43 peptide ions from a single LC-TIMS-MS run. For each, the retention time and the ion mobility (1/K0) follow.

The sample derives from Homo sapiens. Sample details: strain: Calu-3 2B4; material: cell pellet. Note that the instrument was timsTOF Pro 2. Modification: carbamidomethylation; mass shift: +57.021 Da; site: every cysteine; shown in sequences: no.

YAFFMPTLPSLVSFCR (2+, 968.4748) RT 55.6 min; 1/K0 = 1.163
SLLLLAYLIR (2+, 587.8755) RT 54.8 min; 1/K0 = 0.950
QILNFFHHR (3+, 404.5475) RT 26.2 min; 1/K0 = 0.737
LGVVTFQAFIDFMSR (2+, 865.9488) RT 57.1 min; 1/K0 = 1.104
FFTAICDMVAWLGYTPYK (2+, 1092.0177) RT 57.5 min; 1/K0 = 1.213
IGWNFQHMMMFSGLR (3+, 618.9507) RT 48.4 min; 1/K0 = 0.859
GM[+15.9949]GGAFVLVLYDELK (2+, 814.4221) RT 50.9 min; 1/K0 = 1.076
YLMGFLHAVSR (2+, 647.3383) RT 38.6 min; 1/K0 = 0.986
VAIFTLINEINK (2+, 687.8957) RT 49.4 min; 1/K0 = 0.962
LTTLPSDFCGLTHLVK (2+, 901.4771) RT 43.8 min; 1/K0 = 1.214
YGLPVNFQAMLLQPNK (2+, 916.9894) RT 50.5 min; 1/K0 = 1.152
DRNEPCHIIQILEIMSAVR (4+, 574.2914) RT 51.2 min; 1/K0 = 0.841
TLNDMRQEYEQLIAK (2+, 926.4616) RT 39.2 min; 1/K0 = 1.172
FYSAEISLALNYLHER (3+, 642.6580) RT 47.5 min; 1/K0 = 0.962
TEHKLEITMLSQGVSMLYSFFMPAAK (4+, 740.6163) RT 56.9 min; 1/K0 = 0.913
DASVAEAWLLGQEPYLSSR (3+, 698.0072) RT 50.7 min; 1/K0 = 0.869
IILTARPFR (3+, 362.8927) RT 28.0 min; 1/K0 = 0.761
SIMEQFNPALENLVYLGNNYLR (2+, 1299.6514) RT 55.1 min; 1/K0 = 1.332
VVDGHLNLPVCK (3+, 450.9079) RT 27.6 min; 1/K0 = 0.736
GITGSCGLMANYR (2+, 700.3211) RT 29.8 min; 1/K0 = 0.979
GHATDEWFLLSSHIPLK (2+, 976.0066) RT 43.4 min; 1/K0 = 1.245
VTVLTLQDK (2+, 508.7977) RT 28.3 min; 1/K0 = 0.857
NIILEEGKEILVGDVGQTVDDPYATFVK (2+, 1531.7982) RT 50.6 min; 1/K0 = 1.471
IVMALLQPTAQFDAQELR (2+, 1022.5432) RT 48.2 min; 1/K0 = 1.219
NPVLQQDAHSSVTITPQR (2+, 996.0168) RT 25.4 min; 1/K0 = 1.192
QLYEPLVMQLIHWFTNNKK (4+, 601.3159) RT 55.3 min; 1/K0 = 0.852
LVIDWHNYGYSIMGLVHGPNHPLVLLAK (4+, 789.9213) RT 50.5 min; 1/K0 = 1.022
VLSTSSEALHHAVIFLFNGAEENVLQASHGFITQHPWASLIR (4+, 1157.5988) RT 54.6 min; 1/K0 = 1.268
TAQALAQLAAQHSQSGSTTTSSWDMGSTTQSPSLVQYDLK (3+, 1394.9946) RT 42.9 min; 1/K0 = 1.231
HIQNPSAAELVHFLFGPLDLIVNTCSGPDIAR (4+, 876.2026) RT 57.7 min; 1/K0 = 0.950
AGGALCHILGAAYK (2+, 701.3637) RT 32.3 min; 1/K0 = 0.989
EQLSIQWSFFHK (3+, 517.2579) RT 43.0 min; 1/K0 = 0.829
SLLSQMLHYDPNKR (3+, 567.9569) RT 38.0 min; 1/K0 = 0.845
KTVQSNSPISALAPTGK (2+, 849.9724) RT 25.3 min; 1/K0 = 1.084
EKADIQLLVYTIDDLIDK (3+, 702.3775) RT 55.5 min; 1/K0 = 0.882
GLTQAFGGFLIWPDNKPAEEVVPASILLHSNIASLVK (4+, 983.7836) RT 55.5 min; 1/K0 = 1.210
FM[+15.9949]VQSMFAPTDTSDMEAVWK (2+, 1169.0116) RT 49.4 min; 1/K0 = 1.267
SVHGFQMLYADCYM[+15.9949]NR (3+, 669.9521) RT 34.9 min; 1/K0 = 0.875
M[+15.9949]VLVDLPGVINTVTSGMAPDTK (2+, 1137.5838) RT 52.5 min; 1/K0 = 1.280
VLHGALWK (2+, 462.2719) RT 20.7 min; 1/K0 = 0.807
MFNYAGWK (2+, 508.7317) RT 33.7 min; 1/K0 = 0.814
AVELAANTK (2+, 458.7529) RT 13.8 min; 1/K0 = 0.798
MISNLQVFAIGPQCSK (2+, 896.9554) RT 43.6 min; 1/K0 = 1.111